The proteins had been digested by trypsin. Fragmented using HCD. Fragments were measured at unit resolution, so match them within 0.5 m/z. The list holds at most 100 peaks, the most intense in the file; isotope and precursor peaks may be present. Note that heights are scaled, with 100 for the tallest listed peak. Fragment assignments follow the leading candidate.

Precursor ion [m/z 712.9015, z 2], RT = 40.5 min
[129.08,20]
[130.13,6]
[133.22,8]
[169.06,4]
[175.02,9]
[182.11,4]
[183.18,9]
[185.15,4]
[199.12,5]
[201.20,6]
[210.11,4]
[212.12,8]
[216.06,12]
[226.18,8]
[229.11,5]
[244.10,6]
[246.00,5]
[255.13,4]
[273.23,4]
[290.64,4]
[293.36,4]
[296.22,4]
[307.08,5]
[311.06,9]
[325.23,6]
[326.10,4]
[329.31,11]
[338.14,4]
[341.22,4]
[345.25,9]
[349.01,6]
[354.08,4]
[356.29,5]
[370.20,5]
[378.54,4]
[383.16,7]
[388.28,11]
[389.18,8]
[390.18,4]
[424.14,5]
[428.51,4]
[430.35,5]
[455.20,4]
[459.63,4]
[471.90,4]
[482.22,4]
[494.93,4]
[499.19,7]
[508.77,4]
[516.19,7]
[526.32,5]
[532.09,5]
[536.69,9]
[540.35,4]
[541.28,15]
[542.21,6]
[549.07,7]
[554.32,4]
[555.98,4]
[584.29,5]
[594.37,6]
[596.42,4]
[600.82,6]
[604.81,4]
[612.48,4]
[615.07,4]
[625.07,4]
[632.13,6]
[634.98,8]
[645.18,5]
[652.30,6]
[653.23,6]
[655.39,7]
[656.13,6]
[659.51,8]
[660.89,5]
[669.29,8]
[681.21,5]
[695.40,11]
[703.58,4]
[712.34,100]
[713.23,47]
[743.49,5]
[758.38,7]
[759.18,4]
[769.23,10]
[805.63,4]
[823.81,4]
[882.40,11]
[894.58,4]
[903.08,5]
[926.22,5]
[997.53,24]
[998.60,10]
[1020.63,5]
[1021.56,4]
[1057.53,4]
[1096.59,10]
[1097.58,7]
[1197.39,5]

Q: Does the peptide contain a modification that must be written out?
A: Negative.

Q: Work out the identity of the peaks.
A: 175.02: y1 | 345.25: y3 | 541.28: y5 | 655.39: y6 | 769.23: y7 | 882.40: y8 | 997.53: y9 | 499.19: y9 2+ | 1096.59: y10 | 201.20: b2 | 329.31: b3 | 183.18: b2-H2O | 311.06: b3-H2O | 526.32: b5-NH3 | 542.21: y5 13C | 998.60: y9 13C | 1097.58: y10 13C

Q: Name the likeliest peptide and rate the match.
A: LSQVDLNNPVAVR
Estimated confidence: 99%

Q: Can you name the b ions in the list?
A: b2 and b3.

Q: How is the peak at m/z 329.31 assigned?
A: m/z 329.31 represents b3, namely the first 3 residues (LSQ), charge 1+.